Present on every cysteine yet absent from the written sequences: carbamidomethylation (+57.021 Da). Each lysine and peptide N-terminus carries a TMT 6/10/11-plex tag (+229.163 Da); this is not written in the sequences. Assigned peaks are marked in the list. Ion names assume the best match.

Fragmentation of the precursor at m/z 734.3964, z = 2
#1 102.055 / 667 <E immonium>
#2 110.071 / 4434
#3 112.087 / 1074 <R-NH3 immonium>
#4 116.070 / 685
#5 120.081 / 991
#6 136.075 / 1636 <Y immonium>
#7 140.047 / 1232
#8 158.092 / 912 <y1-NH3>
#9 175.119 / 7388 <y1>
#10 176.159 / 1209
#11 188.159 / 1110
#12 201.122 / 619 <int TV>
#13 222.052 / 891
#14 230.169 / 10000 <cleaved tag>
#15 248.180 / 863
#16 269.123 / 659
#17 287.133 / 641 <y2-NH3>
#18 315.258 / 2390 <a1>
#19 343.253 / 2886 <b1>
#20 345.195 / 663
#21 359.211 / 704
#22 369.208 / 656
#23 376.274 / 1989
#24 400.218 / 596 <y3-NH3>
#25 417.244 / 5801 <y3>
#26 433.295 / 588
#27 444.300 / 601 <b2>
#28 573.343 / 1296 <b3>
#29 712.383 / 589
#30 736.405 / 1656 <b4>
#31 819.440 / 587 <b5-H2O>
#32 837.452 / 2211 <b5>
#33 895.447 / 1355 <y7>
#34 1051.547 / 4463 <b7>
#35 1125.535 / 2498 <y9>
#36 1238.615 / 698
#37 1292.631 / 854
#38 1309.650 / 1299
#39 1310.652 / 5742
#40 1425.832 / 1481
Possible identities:
* ITEYTVDLER	0.99
Molecular formula: C62[13C]4H107N14[15N]O22 | Matched intensity: 64% | Backbone bonds with an ion: 7 of 9 | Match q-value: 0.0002 | Taxon: Nematostella vectensis

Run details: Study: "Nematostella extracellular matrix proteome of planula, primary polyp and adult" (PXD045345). Species: Nematostella vectensis. The sample: material: decellularized mesoglea (extracellular matrix). Proteolytic enzyme: trypsin. The measurements were made on Q Exactive.